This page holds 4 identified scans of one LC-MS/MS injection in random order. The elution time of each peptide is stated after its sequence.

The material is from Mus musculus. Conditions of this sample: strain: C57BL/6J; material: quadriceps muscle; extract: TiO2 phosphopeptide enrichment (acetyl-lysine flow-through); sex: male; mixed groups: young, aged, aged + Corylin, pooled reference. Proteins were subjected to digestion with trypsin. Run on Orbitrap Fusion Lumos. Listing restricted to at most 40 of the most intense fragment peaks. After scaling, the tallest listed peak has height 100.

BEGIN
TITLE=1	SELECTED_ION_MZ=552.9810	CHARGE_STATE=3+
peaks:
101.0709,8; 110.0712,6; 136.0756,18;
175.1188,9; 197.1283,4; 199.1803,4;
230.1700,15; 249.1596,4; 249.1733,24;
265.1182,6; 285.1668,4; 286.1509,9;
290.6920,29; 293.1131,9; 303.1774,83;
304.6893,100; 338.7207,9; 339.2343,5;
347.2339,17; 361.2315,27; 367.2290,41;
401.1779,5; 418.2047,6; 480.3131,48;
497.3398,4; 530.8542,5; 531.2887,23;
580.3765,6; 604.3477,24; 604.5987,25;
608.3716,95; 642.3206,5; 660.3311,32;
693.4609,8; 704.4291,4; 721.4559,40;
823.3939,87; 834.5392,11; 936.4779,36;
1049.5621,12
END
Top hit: (tmt)-HLQIIYEIN(deam)QR (0.99)
Fragment annotation: Q immonium (101.0709), H immonium (110.0712), Y immonium (136.0756), y1 (175.1188), whole tag (230.1700), internal YE-CO (265.1182), y2-H2O (285.1668), y2-NH3 (286.1509), internal YE (293.1131), y2 (303.1774), b3^2 (304.6893), a1 (339.2343), b4^2 (361.2315), b1 (367.2290), y3-NH3 (401.1779), y3 (418.2047), b2 (480.3131), y4 (531.2887), a3 (580.3765), b3 (608.3716), y5-H2O (642.3206), y5 (660.3311), a4 (693.4609), b4-NH3 (704.4291), b4 (721.4559), y6 (823.3939), b5 (834.5392), y7 (936.4779), y8 (1049.5621)
tR = 57.5 min

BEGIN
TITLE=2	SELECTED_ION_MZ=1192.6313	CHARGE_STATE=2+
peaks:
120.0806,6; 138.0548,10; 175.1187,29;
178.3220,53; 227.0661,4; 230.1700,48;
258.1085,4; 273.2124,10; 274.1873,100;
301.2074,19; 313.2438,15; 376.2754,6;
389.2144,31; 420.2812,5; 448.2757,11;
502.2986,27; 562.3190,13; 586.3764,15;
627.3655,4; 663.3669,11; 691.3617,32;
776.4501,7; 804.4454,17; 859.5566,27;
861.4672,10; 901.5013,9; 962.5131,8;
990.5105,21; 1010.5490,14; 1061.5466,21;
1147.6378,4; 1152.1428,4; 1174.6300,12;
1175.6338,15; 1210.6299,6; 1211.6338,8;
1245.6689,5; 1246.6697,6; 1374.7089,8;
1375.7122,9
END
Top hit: (tmt)-AFNELGEALAEC(triox)K(tmt)LDVR (0.90)
Fragment annotation: F immonium (120.0806), y1 (175.1187), whole tag (230.1700), internal GEA (258.1085), a1 (273.2124), y2 (274.1873), b1 (301.2074), y3 (389.2144), a2 (420.2812), b2 (448.2757), y4 (502.2986), b3 (562.3190), internal K(tmt)LD (586.3764), a4 (663.3669), b4 (691.3617), a5 (776.4501), b5 (804.4454), y5 (859.5566), b6 (861.4672), a7 (962.5131), b7 (990.5105), y6 (1010.5490), b8 (1061.5466), b9 (1174.6300), b9+i (1175.6338), y8 (1210.6299), y8+i (1211.6338), b10 (1245.6689), b10+i (1246.6697), b11 (1374.7089), b11+i (1375.7122)
tR = 71.6 min

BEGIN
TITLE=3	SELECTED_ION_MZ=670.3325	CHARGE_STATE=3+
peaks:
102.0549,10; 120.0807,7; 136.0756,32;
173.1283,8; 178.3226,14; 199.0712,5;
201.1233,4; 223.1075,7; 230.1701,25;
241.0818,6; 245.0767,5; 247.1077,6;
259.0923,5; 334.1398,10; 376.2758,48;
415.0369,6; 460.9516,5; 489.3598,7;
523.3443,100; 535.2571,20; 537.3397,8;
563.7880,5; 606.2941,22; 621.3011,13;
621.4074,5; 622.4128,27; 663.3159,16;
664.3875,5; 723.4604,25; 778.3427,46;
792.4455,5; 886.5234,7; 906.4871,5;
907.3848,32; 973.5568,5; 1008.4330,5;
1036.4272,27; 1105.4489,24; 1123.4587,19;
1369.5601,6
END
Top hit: (tmt)-GC(mmts)VAGDEESYTVFK(tmt) (0.99)
Fragment annotation: E immonium (102.0549), F immonium (120.0807), Y immonium (136.0756), internal TV-CO (173.1283), internal TV (201.1233), whole tag (230.1701), internal EE-H2O (241.0818), internal DE (245.0767), internal EE (259.0923), y1 (376.2758), y2 (523.3443), b3 (535.2571), b4 (606.2941), y3 (622.4128), b5 (663.3159), y4 (723.4604), b6 (778.3427), y5 (886.5234), b7 (907.3848), y6 (973.5568), a8 (1008.4330), b8 (1036.4272), b9-H2O (1105.4489), b9 (1123.4587), b11-H2O (1369.5601)
tR = 61.9 min

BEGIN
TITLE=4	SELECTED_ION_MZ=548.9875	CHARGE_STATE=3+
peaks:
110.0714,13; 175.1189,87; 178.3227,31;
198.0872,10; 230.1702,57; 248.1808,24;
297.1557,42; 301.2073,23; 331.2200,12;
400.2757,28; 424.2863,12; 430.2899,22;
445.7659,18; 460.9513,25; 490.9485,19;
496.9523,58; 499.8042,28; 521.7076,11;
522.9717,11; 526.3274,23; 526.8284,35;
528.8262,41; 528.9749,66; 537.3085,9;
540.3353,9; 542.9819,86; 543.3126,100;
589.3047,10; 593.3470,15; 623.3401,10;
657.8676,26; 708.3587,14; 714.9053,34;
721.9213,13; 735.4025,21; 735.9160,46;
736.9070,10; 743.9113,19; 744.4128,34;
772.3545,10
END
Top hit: (tmt)-AVPSK(tmt)N(deam)EERR (0.98)
Fragment annotation: y1 (175.1189), whole tag (230.1702), b1 (301.2073), y2 (331.2200), b2 (400.2757), b6^2 (528.8262), precursor-H2O^3 (542.9819), precursor-NH3^3 (543.3126), y4 (589.3047), b7^2 (593.3470), y8^2 (623.3401), b8^2 (657.8676), b9^2 (735.9160)
tR = 18.5 min